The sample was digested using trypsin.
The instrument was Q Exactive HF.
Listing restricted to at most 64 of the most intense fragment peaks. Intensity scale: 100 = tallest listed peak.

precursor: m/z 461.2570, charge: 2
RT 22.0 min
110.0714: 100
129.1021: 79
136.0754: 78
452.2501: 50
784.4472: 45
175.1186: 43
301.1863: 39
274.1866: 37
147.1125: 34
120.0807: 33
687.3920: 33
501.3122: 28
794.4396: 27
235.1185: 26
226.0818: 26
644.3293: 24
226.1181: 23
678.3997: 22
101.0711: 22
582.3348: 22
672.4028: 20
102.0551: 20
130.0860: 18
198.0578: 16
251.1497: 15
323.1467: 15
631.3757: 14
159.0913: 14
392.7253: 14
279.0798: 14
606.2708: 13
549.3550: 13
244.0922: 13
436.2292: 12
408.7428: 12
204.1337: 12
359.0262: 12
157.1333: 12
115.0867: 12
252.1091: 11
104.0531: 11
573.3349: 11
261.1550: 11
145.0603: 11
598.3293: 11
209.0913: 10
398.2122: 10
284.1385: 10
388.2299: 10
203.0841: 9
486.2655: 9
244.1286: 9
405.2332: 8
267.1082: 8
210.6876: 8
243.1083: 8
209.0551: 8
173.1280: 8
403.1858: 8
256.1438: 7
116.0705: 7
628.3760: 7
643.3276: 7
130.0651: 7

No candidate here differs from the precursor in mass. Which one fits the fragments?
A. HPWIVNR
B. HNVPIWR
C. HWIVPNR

A

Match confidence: high, 95%
Explained peaks:
175.12 → y1
388.23 → y3
501.31 → y4
687.39 → y5
784.45 → y6
392.73 → y6++
235.12 → b2
403.19 → b3-H2O
452.25 → precursor-H2O++
110.07 → immonium H
159.09 → immonium W